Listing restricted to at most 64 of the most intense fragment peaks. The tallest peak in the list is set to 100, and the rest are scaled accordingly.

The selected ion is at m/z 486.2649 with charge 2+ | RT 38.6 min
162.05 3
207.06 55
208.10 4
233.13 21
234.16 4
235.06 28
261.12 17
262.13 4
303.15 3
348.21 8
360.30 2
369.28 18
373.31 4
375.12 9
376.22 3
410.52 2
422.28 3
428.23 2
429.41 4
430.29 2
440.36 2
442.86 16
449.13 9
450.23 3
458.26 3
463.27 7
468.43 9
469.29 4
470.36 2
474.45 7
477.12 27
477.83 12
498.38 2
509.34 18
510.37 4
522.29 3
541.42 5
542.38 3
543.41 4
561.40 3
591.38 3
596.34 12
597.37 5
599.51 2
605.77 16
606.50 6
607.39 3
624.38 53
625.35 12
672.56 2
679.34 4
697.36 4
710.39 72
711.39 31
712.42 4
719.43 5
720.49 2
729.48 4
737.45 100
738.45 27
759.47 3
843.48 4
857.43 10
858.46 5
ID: SFIDSFKK (prob. 99%)
PTMs: none
Molecular formula: C46H70N10O13
Calculated monoisotopic mass: 970.5124 Da
Share of listed intensity explained: 54%
Backbone bonds with an ion: 6 of 7
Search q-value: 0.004
Observed mass: 970.515 Da
Stretches of unproven order: none
Labelled peaks:
162.05 3 ?
207.06 55 a(2)
208.10 4 ?
233.13 21 ?
234.16 4 ?
235.06 28 b(2)
261.12 17 ?
262.13 4 ?
303.15 3 ?
348.21 8 b(3)
360.30 2 ?
369.28 18 y(6)++
373.31 4 ?
375.12 9 ?
376.22 3 ?
410.52 2 ?
422.28 3 y(3)
428.23 2 ?
429.41 4 ?
430.29 2 ?
440.36 2 ?
442.86 16 y(7)++
449.13 9 ?
450.23 3 ?
458.26 3 ?
463.27 7 b(4)
468.43 9 ?
469.29 4 ?
470.36 2 ?
474.45 7 ?
477.12 27 p-H2O++
477.83 12 ?
498.38 2 ?
509.34 18 y(4)
510.37 4 y(4) isotope
522.29 3 a(5)
541.42 5 ?
542.38 3 ?
543.41 4 ?
561.40 3 ?
591.38 3 ?
596.34 12 ?
597.37 5 ?
599.51 2 ?
605.77 16 ?
606.50 6 ?
607.39 3 ?
624.38 53 y(5)
625.35 12 y(5) isotope
672.56 2 ?
679.34 4 b(6)-H2O
697.36 4 b(6)
710.39 72 ?
711.39 31 ?
712.42 4 ?
719.43 5 y(6)-H2O
720.49 2 ?
729.48 4 ?
737.45 100 y(6)
738.45 27 y(6) isotope
759.47 3 ?
843.48 4 ?
857.43 10 ?
858.46 5 ?

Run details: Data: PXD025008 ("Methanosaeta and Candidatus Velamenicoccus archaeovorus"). Recorded for this sample: run type: fraction series; organism: Methanosaeta and Candidatus Velamenicoccus archaeovorus (enrichment culture); material: cells; medium: methanogenic medium with limonene as carbon source; fraction: gel slice 10. Digestion of the proteins employed trypsin. Which instrument and fragmentation? LTQ Orbitrap Velos and CID. Fragment tolerance: 0.5 m/z.